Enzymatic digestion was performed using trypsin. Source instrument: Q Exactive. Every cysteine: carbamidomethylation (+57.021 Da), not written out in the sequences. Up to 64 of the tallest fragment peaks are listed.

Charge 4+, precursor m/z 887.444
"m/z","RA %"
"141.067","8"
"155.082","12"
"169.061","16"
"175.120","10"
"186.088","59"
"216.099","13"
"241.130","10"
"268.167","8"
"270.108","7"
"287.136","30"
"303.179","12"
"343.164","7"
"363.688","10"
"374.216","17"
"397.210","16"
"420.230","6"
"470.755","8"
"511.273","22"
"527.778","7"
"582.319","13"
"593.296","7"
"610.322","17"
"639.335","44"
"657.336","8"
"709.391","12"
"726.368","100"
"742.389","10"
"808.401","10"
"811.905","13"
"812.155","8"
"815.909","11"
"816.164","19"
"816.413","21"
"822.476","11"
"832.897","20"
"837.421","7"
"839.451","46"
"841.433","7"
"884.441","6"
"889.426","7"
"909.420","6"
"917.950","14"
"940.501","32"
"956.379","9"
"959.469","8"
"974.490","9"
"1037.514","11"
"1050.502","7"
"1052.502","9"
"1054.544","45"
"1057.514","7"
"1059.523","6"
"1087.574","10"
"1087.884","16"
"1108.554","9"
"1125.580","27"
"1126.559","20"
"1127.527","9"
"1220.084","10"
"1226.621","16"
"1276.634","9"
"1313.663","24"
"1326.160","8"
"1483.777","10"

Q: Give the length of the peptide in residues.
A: The peptide has 35 residues.

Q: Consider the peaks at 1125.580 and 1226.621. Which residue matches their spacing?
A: For a gap of 101.041, the match is threonine (T), with residue mass 101.048.

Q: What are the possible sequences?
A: {"ANTPGIENVVISTHCQNDLGLSTANTLSGAHAGAR": "99%"}

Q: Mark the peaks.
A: internal PG 155.082, b2-NH3 169.061, y1 175.120, b2 186.088, internal NT 216.099, internal PGI 268.167, b3-NH3 270.108, b3 287.136, y3 303.179, internal ENV 343.164, y8 2+ 363.688, y4 374.216, internal PGIE 397.210, y9 2+ 420.230, y10 2+ 470.755, y5 511.273, y11 2+ 527.778, y6 582.319, internal PGIENV 610.322, y7 639.335, y14 2+ 657.336, y8 726.368, y16 2+ 742.389, y32 4+ 815.909, y32 4+ 13C 816.164, y32 4+ 13C2 816.413, y9 839.451, y26 3+ 884.441, y10 940.501, y11-NH3 1037.514, b20-NH3 2+ 1052.502, y11 1054.544, y21 2+ 1057.514, y12-NH3 1108.554, y12 1125.580, y24 2+ 1220.084, y13 1226.621, y25 2+ 1276.634, y14 1313.663, y26 2+ 1326.160, y16 1483.777